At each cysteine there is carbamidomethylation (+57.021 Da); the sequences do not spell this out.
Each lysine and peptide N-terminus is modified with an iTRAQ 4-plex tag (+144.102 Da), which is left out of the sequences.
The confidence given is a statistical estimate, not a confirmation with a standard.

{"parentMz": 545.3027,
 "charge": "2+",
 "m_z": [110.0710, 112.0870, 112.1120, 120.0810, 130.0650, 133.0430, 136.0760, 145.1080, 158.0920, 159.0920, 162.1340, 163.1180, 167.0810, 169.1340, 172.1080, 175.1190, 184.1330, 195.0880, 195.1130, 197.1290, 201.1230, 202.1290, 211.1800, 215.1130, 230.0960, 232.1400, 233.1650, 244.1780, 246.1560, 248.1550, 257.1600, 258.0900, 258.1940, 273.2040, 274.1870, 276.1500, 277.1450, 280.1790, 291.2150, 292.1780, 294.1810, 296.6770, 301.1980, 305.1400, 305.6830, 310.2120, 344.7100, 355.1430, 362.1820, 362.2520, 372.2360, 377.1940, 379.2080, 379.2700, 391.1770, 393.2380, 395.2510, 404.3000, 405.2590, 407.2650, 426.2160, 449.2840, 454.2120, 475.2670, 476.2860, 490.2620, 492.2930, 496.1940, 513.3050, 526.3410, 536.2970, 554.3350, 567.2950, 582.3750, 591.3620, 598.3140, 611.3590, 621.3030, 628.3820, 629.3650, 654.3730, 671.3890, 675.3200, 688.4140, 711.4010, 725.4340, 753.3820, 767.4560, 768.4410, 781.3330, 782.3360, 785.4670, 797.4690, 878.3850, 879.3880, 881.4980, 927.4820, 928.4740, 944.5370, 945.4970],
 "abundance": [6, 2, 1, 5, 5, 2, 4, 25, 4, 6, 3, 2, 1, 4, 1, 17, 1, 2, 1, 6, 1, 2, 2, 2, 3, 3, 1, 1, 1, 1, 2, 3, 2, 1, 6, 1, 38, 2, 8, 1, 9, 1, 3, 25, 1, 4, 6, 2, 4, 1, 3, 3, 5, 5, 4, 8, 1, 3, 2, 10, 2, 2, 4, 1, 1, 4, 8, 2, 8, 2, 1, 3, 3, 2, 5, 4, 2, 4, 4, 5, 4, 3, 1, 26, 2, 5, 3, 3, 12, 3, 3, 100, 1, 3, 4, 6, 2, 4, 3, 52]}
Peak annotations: 112.0870 [imm R-NH3] | 120.0810 [imm F] | 133.0430 [imm C(cam)] | 145.1080 [intact tag] | 158.0920 [y1-NH3] | 169.1340 [internal PV-CO] | 175.1190 [y1] | 195.1130 [internal PP] | 197.1290 [internal PV] | 215.1130 [y2-NH3] | 232.1400 [y2] | 277.1450 [a1] | 294.1810 [internal PPV] | 305.1400 [b1] | 310.2120 [internal PVI] | 344.7100 [y6++] | 362.1820 [y3-NH3] | 379.2080 [y3] | 393.2380 [y7++] | 407.2650 [internal PPVI] | 475.2670 [y4-NH3] | 492.2930 [y4] | 536.2970 [p-H2O++] | 554.3350 [internal PPVIF] | 591.3620 [y5] | 598.3140 [b4] | 611.3590 [internal PPVIFG] | 671.3890 [y6-NH3] | 688.4140 [y6] | 711.4010 [b5] | 768.4410 [y7-NH3] | 785.4670 [y7]
Rank 1: CPPVIFGR
Posterior probability: 99%
Alternatives: nothing close
Molecular formula: C47[13C]3H80N13[15N]O11S | Precursor mass error: -1.3 ppm | Bonds covered: 7 of 7 | Protein match: Calicin (Ccin, Q8CDE2) | Species: Mus musculus | Order not shown by the fragments: none

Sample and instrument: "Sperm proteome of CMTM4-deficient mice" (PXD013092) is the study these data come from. Sampled organism(s): Mus musculus. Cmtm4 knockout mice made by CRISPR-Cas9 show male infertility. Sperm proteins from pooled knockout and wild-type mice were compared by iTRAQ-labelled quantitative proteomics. The sample: material: sperm; itraq mix: Cmtm4 knockout and wild type. Enzyme: trypsin. Which instrument? Q Exactive.